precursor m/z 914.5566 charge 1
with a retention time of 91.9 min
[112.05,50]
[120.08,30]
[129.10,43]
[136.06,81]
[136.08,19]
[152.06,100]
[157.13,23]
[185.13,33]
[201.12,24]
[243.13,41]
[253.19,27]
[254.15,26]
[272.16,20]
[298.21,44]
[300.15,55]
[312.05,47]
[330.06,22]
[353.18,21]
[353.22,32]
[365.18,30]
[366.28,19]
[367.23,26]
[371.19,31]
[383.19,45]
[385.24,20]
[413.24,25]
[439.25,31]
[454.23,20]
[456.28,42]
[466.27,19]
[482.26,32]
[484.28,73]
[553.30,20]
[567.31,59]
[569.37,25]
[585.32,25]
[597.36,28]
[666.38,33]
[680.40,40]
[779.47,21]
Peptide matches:
1. ALLEGLTVV (99%)
Modifications: none
Monoisotopic mass: 913.5484 Da
Mass error: +1.0 ppm
Explained intensity: 25%
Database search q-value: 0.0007
Protein match: Coatomer subunit zeta-1 (COPZ1, P61923)
Protein positions: 60-68
Measured neutral mass: 913.549 Da
Peaks accounted for: b2 (185.13), b3 (298.21), b5 (484.28), b6 (597.36), b5-H2O (466.27), b7-H2O (680.40), b8-H2O (779.47), a2 (157.13), a5 (456.28), a6 (569.37)

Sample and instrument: organism=Homo sapiens. Conditions of this sample: extract: HLA-I bound peptides (immunoprecipitation). Enzyme: none (no digestion step). MS/MS on Orbitrap Fusion Lumos, fragmentation by HCD.